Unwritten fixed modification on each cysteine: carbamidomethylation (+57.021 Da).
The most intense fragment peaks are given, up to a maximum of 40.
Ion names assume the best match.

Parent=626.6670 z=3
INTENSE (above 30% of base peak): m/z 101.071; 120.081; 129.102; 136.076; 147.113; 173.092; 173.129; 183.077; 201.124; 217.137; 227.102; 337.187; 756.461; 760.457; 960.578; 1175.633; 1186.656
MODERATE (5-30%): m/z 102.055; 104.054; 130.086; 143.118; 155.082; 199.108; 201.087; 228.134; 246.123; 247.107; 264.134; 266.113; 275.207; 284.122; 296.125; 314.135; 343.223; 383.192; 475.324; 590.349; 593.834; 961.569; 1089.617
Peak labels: y1 = 147.113, y2 = 275.207, y4 = 475.324, y5 = 590.349, y7 = 760.457, y9 = 960.578, y10 = 1089.617, y11 = 1186.656, y11 2+ = 593.834, b2 = 201.087, y1-H2O = 129.102, y1-NH3 = 130.086, b2-H2O = 183.077, b3-H2O = 284.122, b4-H2O = 383.192, a1 = 102.055, a2 = 173.092, internal TV-CO = 173.129, internal PE-CO = 199.108, internal TV = 201.124, internal PE = 227.102, internal VQ = 228.134, internal PES-H2O = 296.125, internal PES = 314.135, immonium Q = 101.071, immonium Y = 136.076
Candidate peptides:
* EATVQYPESIGIDSLKK - very high, 99%
PTMs: none; Theoretical neutral mass: 1876.9782 Da; Mass error: +0.5 ppm; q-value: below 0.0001

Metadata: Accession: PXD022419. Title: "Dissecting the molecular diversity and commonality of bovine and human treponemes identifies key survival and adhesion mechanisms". Sample conditions: material: cell pellet. The digestion used trypsin. What were the spectra measured on? Q Exactive.